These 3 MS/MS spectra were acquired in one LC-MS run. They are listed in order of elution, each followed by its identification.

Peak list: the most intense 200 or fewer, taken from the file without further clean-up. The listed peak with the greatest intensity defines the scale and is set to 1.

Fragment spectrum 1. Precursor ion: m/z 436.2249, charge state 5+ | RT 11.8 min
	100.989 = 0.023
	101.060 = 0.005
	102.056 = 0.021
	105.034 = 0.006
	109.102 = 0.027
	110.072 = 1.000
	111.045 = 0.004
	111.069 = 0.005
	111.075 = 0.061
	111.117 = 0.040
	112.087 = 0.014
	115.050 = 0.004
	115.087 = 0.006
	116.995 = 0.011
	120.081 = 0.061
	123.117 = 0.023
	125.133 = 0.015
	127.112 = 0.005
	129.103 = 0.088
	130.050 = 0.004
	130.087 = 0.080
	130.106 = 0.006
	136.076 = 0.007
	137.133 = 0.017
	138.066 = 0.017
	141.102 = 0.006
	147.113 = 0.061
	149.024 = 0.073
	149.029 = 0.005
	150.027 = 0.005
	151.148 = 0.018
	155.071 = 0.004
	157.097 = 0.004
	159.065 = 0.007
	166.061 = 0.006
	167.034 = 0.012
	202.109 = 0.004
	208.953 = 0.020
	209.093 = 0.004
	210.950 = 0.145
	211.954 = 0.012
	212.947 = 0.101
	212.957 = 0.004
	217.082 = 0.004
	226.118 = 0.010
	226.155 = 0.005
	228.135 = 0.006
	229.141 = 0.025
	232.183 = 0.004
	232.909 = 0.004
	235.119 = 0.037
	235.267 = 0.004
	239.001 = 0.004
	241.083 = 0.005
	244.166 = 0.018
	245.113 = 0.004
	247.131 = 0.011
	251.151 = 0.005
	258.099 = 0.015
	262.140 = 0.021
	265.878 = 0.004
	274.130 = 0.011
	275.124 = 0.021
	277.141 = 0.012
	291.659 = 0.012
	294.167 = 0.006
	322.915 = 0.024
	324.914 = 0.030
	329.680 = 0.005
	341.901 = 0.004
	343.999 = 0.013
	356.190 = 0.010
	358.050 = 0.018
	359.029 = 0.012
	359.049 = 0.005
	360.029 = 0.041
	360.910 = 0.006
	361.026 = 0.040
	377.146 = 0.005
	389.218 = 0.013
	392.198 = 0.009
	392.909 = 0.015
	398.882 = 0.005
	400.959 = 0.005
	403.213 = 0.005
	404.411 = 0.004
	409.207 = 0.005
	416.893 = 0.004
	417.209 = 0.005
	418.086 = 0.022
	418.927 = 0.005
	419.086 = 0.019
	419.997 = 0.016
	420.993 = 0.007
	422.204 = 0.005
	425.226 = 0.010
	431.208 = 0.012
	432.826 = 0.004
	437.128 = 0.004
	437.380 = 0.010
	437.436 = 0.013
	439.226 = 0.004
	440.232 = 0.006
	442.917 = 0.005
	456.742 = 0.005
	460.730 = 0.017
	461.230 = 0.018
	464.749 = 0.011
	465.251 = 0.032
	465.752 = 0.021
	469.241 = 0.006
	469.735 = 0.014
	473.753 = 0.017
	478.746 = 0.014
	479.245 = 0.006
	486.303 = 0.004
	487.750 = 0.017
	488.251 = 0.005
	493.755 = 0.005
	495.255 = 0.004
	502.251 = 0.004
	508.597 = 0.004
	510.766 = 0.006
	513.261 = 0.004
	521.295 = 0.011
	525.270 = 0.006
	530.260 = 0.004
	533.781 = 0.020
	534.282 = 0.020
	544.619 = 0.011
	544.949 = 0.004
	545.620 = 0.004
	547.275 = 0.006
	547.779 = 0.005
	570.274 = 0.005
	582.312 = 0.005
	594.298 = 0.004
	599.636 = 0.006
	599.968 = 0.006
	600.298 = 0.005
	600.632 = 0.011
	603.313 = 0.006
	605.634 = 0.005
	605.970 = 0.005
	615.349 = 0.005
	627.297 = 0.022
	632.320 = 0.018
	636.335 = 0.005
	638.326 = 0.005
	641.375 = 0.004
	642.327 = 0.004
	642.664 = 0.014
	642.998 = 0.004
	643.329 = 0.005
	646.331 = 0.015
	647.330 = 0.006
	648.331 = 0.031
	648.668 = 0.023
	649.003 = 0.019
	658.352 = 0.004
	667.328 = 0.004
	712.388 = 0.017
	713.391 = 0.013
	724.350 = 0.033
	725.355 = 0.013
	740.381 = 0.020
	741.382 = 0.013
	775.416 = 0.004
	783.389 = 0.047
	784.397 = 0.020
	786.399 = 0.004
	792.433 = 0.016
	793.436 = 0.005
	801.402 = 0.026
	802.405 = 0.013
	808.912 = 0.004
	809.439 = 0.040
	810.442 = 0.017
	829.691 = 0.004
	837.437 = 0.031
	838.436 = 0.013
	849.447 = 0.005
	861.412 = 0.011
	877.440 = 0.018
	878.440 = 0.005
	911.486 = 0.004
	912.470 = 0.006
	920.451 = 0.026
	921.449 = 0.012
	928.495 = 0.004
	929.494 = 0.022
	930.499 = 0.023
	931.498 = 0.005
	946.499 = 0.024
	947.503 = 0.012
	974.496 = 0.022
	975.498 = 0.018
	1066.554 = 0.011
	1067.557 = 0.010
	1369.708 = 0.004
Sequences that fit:
- HPGGRGNAGGLHHHRINFDK	good
Matched peaks:
| m/z | ion |
|---|---|
| 110.072 | imm. H |
| 129.103 | y1-H2O+ |
| 130.087 | y1-NH3+ |
| 120.081 | imm. F |
| 147.113 | y1+ |
| 111.075 | imm. H isotope |
| 235.119 | b2+ |
| 465.251 | y7++ |
| 648.331 | y18+++ |
| 946.499 | a11+ |
| 648.668 | y18+++ isotope |
| 930.499 | y7+ isotope |
| 974.496 | b11+ |
| 929.494 | y7+ |
| 465.752 | y7++ isotope |
| 275.124 | internal HH |
| 262.140 | y2+ |
| 533.781 | y8++ |
| 534.282 | y8++ isotope |
| 649.003 | y18+++ 2nd isotope |
| 975.498 | b11+ isotope |
| 487.750 | b11++ |
| 792.433 | y6+ |
| 112.087 | imm. R-NH3 |
| 478.746 | b11-H2O++ |
| 947.503 | a11+ isotope |
| 431.208 | b10++ |
| 1066.554 | y8+ |
| 861.412 | b10+ |
| 521.295 | internal HRIN |
| 247.131 | internal HH-CO |
| 274.130 | b3-H2O+ |
| 356.190 | y8+++ |
| 425.226 | internal PGGRG |
| 1067.557 | y8+ isotope |
| 228.135 | internal IN |
| 912.470 | y7-NH3+ |
| 479.245 | b11-H2O++ isotope |
| 130.106 | y1-H2O+ isotope |
| 525.270 | y8-NH3++ |
| 294.167 | internal HR |
| 547.275 | b12-H2O++ |
| 636.335 | y5+ |
| 377.146 | internal NFD |
| 409.207 | y3+ |
| 547.779 | b12-H2O++ isotope |
| 456.742 | y7-NH3++ |
| 793.436 | y6+ isotope |
| 251.151 | internal LH |
| 488.251 | b11++ isotope |
| 931.498 | y7+ 2nd isotope |
| 422.204 | b10-H2O++ |
| 911.486 | y7-H2O+ |
| 115.050 | internal GG |
| 775.416 | y6-NH3+ |
| 245.113 | y2-NH3+ |

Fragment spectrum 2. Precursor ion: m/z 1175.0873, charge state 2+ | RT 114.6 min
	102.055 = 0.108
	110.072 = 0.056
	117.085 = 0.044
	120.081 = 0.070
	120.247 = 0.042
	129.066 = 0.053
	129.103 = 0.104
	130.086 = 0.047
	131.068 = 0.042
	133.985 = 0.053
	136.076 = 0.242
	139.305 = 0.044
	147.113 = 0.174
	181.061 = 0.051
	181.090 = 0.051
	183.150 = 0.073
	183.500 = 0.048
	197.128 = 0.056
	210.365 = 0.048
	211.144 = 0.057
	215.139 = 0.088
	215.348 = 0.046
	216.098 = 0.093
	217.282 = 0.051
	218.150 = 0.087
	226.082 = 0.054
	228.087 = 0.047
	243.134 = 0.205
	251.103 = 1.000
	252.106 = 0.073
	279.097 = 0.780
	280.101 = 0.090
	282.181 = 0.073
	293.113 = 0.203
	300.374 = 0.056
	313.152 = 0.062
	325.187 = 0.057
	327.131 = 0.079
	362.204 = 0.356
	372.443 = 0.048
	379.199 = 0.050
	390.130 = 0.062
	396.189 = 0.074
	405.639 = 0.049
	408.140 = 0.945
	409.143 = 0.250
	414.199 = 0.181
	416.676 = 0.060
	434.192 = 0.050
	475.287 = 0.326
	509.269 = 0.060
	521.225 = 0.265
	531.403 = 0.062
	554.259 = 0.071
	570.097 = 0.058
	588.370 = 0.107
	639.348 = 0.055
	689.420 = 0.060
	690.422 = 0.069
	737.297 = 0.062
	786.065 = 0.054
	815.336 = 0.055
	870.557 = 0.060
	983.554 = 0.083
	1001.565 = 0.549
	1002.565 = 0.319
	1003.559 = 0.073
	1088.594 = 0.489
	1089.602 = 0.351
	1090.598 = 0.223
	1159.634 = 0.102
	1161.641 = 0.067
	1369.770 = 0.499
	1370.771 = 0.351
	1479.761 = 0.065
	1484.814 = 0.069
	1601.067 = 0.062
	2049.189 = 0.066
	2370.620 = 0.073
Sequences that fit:
- DYEIESQNPLASPTNTLLGSAK via the M+1 peak	good
Matched peaks:
| m/z | ion |
|---|---|
| 251.103 | a2+ |
| 408.140 | b3+ |
| 279.097 | b2+ |
| 1001.565 | y10+ |
| 1369.770 | y14+ |
| 1088.594 | y11+ |
| 362.204 | y4+ |
| 1370.771 | y14+ isotope |
| 1089.602 | y11+ isotope |
| 475.287 | y5+ |
| 1002.565 | y10+ isotope |
| 521.225 | b4+ |
| 409.143 | b3+ isotope |
| 136.076 | imm. Y |
| 1090.598 | y11+ 2nd isotope |
| 243.134 | internal EI |
| 293.113 | internal YE |
| 414.199 | internal PTNT |
| 147.113 | y1+ |
| 102.055 | imm. E |
| 588.370 | y6+ |
| 129.103 | y1-H2O+ |
| 1159.634 | y12+ |
| 216.098 | internal SQ |
| 280.101 | b2+ isotope |
| 215.139 | internal TL |
| 218.150 | y2+ |
| 983.554 | y10-H2O+ |
| 1003.559 | y10+ 2nd isotope |
| 183.150 | internal PL-CO |
| 252.106 | a2+ isotope |
| 282.181 | internal PLA |
| 690.422 | y7+ isotope |
| 390.130 | b3-H2O+ |
| 737.297 | b6+ |
| 313.152 | internal PTN |
| 689.420 | y7+ |
| 211.144 | internal PL |
| 325.187 | internal NPL |
| 197.128 | internal TL-H2O |
| 130.086 | y1-NH3+ |

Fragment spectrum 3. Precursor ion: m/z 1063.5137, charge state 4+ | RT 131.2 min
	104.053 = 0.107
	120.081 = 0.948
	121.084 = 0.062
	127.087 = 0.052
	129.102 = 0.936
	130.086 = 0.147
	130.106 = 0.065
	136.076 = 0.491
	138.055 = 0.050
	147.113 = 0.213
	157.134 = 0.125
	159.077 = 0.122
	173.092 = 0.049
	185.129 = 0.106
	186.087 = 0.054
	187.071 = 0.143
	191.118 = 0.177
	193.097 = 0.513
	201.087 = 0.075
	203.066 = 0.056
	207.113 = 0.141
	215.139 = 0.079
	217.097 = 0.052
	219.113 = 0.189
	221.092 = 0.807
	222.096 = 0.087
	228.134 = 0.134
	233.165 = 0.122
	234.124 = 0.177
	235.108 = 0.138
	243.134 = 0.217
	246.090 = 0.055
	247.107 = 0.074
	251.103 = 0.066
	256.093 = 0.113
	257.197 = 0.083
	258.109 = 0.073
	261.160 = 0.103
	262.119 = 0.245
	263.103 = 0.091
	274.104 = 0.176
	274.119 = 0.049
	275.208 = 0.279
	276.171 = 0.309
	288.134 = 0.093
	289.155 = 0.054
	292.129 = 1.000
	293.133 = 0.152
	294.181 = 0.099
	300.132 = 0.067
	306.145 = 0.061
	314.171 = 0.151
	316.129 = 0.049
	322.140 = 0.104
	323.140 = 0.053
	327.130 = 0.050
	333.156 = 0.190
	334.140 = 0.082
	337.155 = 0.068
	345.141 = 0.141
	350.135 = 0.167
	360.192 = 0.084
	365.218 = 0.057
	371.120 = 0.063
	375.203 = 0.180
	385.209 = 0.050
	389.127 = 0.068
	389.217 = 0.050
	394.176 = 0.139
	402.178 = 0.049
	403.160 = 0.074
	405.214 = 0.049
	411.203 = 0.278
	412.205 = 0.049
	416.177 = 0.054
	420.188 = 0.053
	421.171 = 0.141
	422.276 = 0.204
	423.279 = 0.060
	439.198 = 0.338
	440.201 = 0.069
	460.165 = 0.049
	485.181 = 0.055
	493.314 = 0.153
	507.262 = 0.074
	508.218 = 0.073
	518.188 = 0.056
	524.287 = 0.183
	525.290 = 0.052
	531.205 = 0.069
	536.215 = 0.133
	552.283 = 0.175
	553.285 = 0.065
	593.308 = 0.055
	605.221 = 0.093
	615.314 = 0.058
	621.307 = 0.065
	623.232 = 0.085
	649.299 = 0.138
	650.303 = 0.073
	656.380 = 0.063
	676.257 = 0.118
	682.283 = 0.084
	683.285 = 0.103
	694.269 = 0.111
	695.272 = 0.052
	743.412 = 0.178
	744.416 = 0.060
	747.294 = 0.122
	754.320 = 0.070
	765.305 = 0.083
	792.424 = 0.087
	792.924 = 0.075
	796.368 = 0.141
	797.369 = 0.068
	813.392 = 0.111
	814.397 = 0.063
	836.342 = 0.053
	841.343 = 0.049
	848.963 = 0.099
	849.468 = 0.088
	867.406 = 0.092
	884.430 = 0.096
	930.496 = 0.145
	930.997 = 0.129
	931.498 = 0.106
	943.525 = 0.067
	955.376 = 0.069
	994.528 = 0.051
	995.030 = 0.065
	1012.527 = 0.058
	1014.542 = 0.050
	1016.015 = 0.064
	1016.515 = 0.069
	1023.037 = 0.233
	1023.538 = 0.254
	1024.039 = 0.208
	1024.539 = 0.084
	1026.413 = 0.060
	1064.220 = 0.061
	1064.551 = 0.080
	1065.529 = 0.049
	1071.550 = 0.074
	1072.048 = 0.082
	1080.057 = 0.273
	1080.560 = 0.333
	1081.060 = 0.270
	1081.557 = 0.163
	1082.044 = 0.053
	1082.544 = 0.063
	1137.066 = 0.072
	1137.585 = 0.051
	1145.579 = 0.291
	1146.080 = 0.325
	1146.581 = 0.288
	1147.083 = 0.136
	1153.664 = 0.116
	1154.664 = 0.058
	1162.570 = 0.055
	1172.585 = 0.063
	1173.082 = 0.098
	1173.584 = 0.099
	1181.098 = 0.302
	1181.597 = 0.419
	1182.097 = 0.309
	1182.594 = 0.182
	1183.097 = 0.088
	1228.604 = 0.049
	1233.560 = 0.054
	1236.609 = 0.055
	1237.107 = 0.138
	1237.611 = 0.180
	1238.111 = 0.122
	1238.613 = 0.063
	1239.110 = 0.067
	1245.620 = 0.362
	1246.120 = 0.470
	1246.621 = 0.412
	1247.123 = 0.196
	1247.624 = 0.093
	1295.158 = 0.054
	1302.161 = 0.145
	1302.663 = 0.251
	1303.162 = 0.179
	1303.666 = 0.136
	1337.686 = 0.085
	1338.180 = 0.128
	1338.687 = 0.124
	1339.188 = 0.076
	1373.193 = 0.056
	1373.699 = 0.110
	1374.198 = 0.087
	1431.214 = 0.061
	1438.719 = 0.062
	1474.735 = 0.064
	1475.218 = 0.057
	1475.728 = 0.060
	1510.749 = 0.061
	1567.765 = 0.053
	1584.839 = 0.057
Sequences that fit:
- GYAFINFASFDASDAAIEAMNGQYLC(+57.02)NRPITVSYAFKK	firm
Matched peaks:
| m/z | ion |
|---|---|
| 292.129 | b3+ |
| 120.081 | imm. F |
| 129.102 | y1-H2O+ |
| 221.092 | b2+ |
| 193.097 | a2+ |
| 136.076 | imm. Y |
| 1246.120 | y21++ isotope |
| 1181.597 | y20++ isotope |
| 1246.621 | y21++ 2nd isotope |
| 1245.620 | y21++ |
| 439.198 | b4+ |
| 1080.560 | y18++ isotope |
| 1146.080 | y19++ isotope |
| 276.171 | internal FK |
| 1182.097 | y20++ 2nd isotope |
| 1181.098 | y20++ |
| 1145.579 | y19++ |
| 1146.581 | y19++ 2nd isotope |
| 275.208 | y2+ |
| 411.203 | a4+ |
| 1080.057 | y18++ |
| 1081.060 | y18++ 2nd isotope |
| 1023.538 | y17++ isotope |
| 1302.663 | y22++ isotope |
| 262.119 | internal NF |
| 1023.037 | y17++ |
| 243.134 | internal IE |
| 147.113 | y1+ |
| 1024.039 | y17++ 2nd isotope |
| 422.276 | y3+ |
| 1247.123 | y21++ 3rd isotope |
| 333.156 | internal NFA |
| 219.113 | internal AF |
| 524.287 | a5+ |
| 1182.594 | y20++ 3rd isotope |
| 375.203 | internal FIN |
| 1237.611 | y21-NH3++ isotope |
| 1303.162 | y22++ 2nd isotope |
| 743.412 | y6+ |
| 234.124 | internal NF-CO |
| 191.118 | internal AF-CO |
| 274.104 | internal DAS |
| 552.283 | b5+ |
| 350.135 | internal SFD |
| 1081.557 | y18++ 3rd isotope |
| 493.314 | y4+ |
| 293.133 | b3+ isotope |
| 314.171 | internal AIE |
| 130.086 | y1-NH3+ |
| 930.496 | y15++ |
| 1302.161 | y22++ |
| 187.071 | internal DA |
| 207.113 | internal YA-CO |
| 345.141 | internal ASDA |
| 796.368 | b7-NH3+ |
| 421.171 | internal ASFD |
| 649.299 | b6-NH3+ |
| 235.108 | internal YA |
| 1237.107 | y21-NH3++ |
| 1147.083 | y19++ 3rd isotope |
| 1303.666 | y22++ 3rd isotope |
| 228.134 | internal IN |
| 930.997 | y15++ isotope |
| 1338.180 | y23++ isotope |
| 157.134 | internal AI-CO |
| 1338.687 | y23++ 2nd isotope |
| 159.077 | internal AS |
| 233.165 | internal FI-CO |
| 1238.111 | y21-NH3++ 2nd isotope |
| 1153.664 | y10+ |
| 256.093 | internal DAS-H2O |
| 813.392 | b7+ |
| 1373.699 | y24++ isotope |
| 104.053 | imm. M |
| 931.498 | y15++ 2nd isotope |
| 185.129 | internal AI |
| 322.140 | internal SYA |
| 261.160 | internal FI |
| 1173.584 | y20-NH3++ 2nd isotope |
| 848.963 | y14++ |
| 1173.082 | y20-NH3++ isotope |
| 884.430 | b8+ |
| 288.134 | internal FAS-H2O |
| 867.406 | b8-NH3+ |
| 263.103 | internal FD |
| 849.468 | y14++ isotope |
| 792.424 | y13++ |
| 1374.198 | y24++ 2nd isotope |
| 222.096 | b2+ isotope |
| 1337.686 | y23++ |
| 1024.539 | y17++ 3rd isotope |
| 257.197 | y2-H2O+ |
| 334.140 | internal FDA |
| 1072.048 | y18-NH3++ isotope |
| 215.139 | internal IT |
| 1339.188 | y23++ 3rd isotope |
| 792.924 | y13++ isotope |
| 201.087 | internal EA |
| 1071.550 | y18-NH3++ |
| 650.303 | b6-NH3+ isotope |
| 258.109 | internal DAA |
| 1137.066 | y19-NH3++ |
| 440.201 | b4+ isotope |
| 797.369 | b7-NH3+ isotope |
| 943.525 | y8+ |
| 300.132 | internal NGQ |
| 251.103 | internal SY |
| 995.030 | y16++ isotope |
| 553.285 | b5+ isotope |
| 130.106 | y1-H2O+ isotope |
| 814.397 | b7+ isotope |
| 1172.585 | y20-NH3++ |
| 1238.613 | y21-NH3++ 3rd isotope |
| 656.380 | y5+ |
| 121.084 | imm. F isotope |
| 306.145 | internal FAS |
| 423.279 | y3+ isotope |
| 744.416 | y6+ isotope |
| 1154.664 | y10+ isotope |
| 203.066 | internal SD |
| 1373.193 | y24++ |
| 246.090 | internal MN |
| 1236.609 | y21-H2O++ |
| 1233.560 | b11+ |
| 186.087 | internal GQ |
| 420.188 | internal NFAS |
| 525.290 | a5+ isotope |
| 994.528 | y16++ |
| 385.209 | internal AAIE |
| 173.092 | internal EA-CO |
| 412.205 | a4+ isotope |
| 405.214 | internal QYL |
| 274.119 | b3-H2O+ |

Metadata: organism=Homo sapiens. Sample details: material: cells; method: Q Exactive LC-MS/MS. Peptide fragmentation: HCD.